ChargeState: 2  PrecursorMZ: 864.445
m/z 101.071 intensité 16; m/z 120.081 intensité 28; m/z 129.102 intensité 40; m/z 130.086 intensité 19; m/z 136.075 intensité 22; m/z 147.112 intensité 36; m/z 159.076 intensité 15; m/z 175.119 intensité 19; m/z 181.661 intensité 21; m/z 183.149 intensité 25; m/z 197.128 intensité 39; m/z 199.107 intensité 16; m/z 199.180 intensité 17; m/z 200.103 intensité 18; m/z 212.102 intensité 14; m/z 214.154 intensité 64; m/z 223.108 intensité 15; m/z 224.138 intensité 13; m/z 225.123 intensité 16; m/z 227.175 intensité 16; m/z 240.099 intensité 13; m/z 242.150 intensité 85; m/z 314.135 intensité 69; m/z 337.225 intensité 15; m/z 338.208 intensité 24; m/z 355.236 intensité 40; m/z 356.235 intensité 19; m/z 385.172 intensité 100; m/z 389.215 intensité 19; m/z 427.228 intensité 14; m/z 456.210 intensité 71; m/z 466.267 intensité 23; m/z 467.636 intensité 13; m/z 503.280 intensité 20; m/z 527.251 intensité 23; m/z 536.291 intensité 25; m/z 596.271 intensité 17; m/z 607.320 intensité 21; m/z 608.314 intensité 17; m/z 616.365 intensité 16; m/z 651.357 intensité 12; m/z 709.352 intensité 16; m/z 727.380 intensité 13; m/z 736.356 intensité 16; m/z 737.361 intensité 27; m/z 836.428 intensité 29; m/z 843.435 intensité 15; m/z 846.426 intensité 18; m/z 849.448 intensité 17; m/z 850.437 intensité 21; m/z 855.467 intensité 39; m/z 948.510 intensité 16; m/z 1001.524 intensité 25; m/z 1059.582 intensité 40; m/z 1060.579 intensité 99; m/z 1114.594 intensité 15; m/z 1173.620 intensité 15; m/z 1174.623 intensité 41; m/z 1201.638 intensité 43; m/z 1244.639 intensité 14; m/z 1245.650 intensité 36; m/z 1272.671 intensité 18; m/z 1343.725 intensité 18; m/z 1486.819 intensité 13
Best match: [Formyl]-VADAAASLEQQLEQVK (prob. 85%)
Molecular formula: C73H122N20O28
Theoretical neutral mass: 1726.8737 Da
Intensity explained: 36%
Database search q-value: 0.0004
From protein: Golgin subfamily A member 3 (Golga3, P55937)
Organism: Mus musculus
Measured neutral mass: 1726.875 Da
Fragment ions:
b4	385.172
b5	456.210
b3	314.135
y10	1201.638
y1-18	129.102
y7-17	855.467
y1	147.112
y8	1001.524
b6	527.251
y4	503.280
y1-17	130.086
y11	1272.671
y12	1343.725
b7-18	596.271
y5	616.365
b2	199.107
imm. Q	101.071
b8-18	709.352
y9	1114.594

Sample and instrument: Species sampled: Mus musculus. The sample: material: keratinocytes; genotype: Cre-inducible TurboID-MAP3K1 transgenic. The protein sample was treated with trypsin for digestion. The peptide ions were fragmented by HCD; the mass spectrometer was Orbitrap Eclipse.